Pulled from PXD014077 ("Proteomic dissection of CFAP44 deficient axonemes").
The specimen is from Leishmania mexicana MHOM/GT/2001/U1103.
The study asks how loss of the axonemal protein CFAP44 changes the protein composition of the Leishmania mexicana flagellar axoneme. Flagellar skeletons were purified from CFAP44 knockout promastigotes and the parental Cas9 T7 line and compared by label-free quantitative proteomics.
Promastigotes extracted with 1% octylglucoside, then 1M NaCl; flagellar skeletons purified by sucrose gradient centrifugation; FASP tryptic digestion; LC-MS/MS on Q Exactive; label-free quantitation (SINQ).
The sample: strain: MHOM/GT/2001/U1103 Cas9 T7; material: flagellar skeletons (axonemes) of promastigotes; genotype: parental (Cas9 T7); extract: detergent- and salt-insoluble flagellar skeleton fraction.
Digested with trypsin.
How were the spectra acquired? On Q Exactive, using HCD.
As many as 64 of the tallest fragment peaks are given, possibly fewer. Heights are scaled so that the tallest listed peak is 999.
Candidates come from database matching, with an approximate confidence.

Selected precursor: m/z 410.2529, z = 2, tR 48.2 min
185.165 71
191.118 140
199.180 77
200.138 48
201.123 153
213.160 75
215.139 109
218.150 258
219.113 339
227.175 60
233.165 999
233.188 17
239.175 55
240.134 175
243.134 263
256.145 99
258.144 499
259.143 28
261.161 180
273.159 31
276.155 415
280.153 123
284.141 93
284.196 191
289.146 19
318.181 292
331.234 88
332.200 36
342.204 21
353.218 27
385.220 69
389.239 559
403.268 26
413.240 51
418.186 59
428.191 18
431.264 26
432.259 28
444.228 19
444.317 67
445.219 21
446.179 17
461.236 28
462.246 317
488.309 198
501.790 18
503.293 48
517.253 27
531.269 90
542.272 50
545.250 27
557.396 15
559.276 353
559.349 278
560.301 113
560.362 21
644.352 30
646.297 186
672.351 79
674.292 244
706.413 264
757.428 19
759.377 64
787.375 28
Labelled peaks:
- 276.16: y_2 +EK
- 389.24: y_3 +L
- 488.31: y_4 +V
- 559.35: y_5 +A
- 706.41: y_6 +F
- 261.16: b_2 +LF
- 332.20: b_3 +A
- 431.26: b_4 +V
- 258.14: y_2-H2O
- 233.17: a_2
- 403.27: a_4
- 185.17: int(VL-CO)
- 191.12: int(FA-CO)
- 213.16: int(VL)
- 215.14: int(LE-CO)
- 219.11: int(FA)
- 243.13: int(LE)
- 284.20: int(AVL)
- 318.18: int(FAV)
- 342.20: int(VLE)
- 413.24: int(AVLE)
First choice: LFAVLEK
How sure: firm
Modified residues: none | Molecular formula: C40H66N8O10 | Calculated mass: 818.4902 Da | Precursor error: +1.3 ppm | Share of listed intensity explained: 60% | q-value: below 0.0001 | Protein's organism: Leishmania mexicana | Stretches of unproven order: E6-K7